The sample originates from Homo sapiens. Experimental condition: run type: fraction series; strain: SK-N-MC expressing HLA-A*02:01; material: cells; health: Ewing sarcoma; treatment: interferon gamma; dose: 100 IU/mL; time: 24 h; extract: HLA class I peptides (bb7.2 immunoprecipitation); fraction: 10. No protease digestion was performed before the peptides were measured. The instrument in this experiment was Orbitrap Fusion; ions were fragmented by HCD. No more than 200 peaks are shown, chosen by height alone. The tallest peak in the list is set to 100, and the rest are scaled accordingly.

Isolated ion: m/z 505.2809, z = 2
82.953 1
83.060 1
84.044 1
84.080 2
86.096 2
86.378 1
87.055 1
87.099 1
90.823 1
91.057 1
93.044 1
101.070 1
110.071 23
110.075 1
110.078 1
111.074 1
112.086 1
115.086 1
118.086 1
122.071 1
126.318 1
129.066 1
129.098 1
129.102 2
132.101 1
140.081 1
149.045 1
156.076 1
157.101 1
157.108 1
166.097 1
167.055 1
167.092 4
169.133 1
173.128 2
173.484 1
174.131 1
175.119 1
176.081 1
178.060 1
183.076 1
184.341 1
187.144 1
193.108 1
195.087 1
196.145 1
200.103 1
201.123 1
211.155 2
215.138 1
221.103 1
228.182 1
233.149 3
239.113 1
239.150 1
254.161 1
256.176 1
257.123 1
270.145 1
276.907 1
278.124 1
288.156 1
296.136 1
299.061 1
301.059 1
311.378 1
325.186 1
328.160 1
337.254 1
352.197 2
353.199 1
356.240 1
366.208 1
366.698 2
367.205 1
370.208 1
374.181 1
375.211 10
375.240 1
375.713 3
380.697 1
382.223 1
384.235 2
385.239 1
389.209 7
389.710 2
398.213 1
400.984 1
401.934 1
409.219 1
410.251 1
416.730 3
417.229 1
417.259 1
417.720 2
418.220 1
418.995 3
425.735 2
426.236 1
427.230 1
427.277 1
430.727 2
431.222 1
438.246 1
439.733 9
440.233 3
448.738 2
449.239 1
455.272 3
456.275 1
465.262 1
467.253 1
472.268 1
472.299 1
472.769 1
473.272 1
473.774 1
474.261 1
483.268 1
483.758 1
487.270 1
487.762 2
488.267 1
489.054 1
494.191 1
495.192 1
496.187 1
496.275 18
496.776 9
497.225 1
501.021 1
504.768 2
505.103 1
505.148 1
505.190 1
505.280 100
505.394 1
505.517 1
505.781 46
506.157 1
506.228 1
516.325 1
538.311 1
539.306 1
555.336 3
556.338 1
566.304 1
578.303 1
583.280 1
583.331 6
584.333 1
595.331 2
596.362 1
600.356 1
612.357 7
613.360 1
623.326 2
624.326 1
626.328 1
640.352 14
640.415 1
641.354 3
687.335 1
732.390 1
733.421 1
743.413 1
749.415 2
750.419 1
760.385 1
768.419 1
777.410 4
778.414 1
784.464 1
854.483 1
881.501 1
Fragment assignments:
  132.10 y1 +L
  233.15 y2 +T
  370.21 y3 +H
  427.23 y4 +G
  626.33 y6 +AQ
  256.18 b2 +RV
  384.24 b3 +Q
  455.27 b4 +A
  583.33 b5 +Q
  640.35 b6 +G
  777.41 b7 +H
  389.21 b7++
  439.73 b8++ +T
  215.14 y2-H2O
  352.20 y3-H2O
  409.22 y4-H2O
  239.15 b2-NH3
  367.21 b3-NH3
  438.25 b4-NH3
  566.30 b5-NH3
  623.33 b6-NH3
  760.39 b7-NH3
  380.70 b7-NH3++
  430.73 b8-H2O++
  431.22 b8-NH3++
  228.18 a2
  356.24 a3
  427.28 a4
  555.34 a5
  612.36 a6
  749.42 a7
  496.28 precursor-H2O++
  505.28 precursor++
  167.09 int. GH-CO
  195.09 int. GH
  200.10 int. QA
  221.10 int. HT-H2O
  239.11 int. HT
  257.12 int. AQG
  278.12 int. GHT-H2O
  296.14 int. GHT
  328.16 int. QAQ
  84.04 Imm-Q-NH3
  86.10 Imm-L/I
  101.07 Imm-Q
  110.07 Imm-H
  112.09 Imm-R-NH3
  87.10 Imm-L/I isotope
  111.07 Imm-H isotope
  353.20 y3-H2O isotope
  385.24 b3 isotope
  389.71 b7++ isotope
  440.23 b8++ isotope
  456.28 b4 isotope
  496.78 precursor-H2O++ isotope
  505.78 precursor++ isotope
  556.34 a5 isotope
  584.33 b5 isotope
  613.36 a6 isotope
  624.33 b6-NH3 isotope
  641.35 b6 isotope
  750.42 a7 isotope
  778.41 b7 isotope
Peptide matches: {"RVQAQGHTL": "secure, 99%"}
Chemical formula: C42H72N16O13; Monoisotopic mass: 1008.5465 Da; Mass error: +0.8 ppm; Intensity explained: 79%; Backbone bonds with an ion: 7 of 8; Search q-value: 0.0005; Neutral mass: 1008.547 Da; Residues whose order the peaks leave open: R1-V2